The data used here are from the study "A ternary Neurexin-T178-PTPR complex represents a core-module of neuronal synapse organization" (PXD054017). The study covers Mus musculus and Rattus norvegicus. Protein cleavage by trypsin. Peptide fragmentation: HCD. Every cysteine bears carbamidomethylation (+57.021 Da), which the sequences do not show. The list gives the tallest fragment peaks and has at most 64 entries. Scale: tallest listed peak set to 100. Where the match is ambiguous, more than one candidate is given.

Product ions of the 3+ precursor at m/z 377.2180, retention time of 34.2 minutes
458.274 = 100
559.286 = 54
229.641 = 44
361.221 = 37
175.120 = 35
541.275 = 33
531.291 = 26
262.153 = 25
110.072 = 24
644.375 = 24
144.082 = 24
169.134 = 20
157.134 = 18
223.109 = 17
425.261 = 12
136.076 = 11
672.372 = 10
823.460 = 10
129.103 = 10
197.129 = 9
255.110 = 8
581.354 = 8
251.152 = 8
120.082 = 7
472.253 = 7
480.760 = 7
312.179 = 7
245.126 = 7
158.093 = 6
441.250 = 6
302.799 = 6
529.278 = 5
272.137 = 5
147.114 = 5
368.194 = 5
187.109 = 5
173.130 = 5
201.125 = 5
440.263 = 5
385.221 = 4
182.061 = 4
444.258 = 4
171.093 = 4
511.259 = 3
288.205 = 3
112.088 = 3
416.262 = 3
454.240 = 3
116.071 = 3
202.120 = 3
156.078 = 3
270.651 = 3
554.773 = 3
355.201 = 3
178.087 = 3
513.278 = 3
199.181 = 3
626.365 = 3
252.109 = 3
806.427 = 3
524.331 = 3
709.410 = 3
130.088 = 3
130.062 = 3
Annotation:
175.120	y1
262.153	y2
361.221	y3
458.274	y4
229.641	y4^2+
272.137	b2
385.221	b3
472.253	b4
559.286	b5
672.372	b6
158.093	y1-NH3
245.126	y2-NH3
440.263	y4-H2O
441.250	y4-NH3
255.110	b2-NH3
368.194	b3-NH3
454.240	b4-H2O
541.275	b5-H2O
444.258	a4
531.291	a5
644.375	a6
169.134	internal-PV-CO
173.130	internal-LS-CO
187.109	internal-VS
197.129	internal-PV
201.125	internal-LS
112.088	imm R-NH3
Possible sequences:
#1 DRLSSLPVSR (prob. 99%)
PTMs: none | Molecular formula: C47H84N16O16 | Mass error: +6.2 ppm | Bonds covered: 8 of 9 | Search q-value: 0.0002 | Order taken from the database: D1-R2
Likely interfering peptide: ALSYLHNQGVIHR, charge 4, m/z 377.71; its peaks: y2 312.179, y3 425.261, y4 524.331, y5 581.354, y6 709.410, y7 823.460